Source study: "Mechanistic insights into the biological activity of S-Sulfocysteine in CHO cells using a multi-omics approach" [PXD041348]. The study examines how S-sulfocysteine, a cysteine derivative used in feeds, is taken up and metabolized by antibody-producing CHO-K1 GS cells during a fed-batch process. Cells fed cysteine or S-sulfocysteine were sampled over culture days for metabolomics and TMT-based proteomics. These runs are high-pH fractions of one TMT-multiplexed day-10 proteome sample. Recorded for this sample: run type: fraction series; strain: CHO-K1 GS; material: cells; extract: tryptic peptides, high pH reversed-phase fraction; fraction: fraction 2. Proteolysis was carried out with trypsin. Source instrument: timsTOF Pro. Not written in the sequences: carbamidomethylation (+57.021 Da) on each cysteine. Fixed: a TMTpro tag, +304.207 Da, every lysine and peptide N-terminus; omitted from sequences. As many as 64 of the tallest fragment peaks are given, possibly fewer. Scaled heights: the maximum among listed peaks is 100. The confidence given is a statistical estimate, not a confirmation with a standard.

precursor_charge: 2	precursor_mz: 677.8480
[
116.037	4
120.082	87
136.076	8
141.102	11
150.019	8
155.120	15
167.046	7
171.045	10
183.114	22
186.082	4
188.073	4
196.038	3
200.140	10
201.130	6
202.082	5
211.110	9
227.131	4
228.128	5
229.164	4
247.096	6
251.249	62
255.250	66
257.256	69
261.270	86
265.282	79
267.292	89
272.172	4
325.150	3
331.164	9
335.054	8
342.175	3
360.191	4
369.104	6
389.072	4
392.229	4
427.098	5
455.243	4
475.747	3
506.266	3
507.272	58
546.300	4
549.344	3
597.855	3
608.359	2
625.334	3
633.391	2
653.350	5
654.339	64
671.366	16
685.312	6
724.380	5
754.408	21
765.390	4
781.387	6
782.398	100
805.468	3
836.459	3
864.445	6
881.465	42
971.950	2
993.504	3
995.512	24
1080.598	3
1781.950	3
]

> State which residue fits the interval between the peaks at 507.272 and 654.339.
The gap comes to 147.067. The residue that fits is phenylalanine (F), residue mass 147.068.

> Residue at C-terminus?
Residue: asparagine (N).

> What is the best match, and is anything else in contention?
SDFQVNLNN
Reliability: 95%
Alternatives: none

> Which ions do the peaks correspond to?
immonium F 120.08, y3-H2O 342.18, y3 360.19, b2 507.27, b3 654.34, a4 754.41, b4 782.40, b5-NH3 864.45, b5 881.47, b6 995.51

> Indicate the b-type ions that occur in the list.
b2, b3, b4, b5 and b6.

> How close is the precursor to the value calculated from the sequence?
Computed m/z 677.8497, giving -2.6 ppm error.

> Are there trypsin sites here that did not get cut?
No.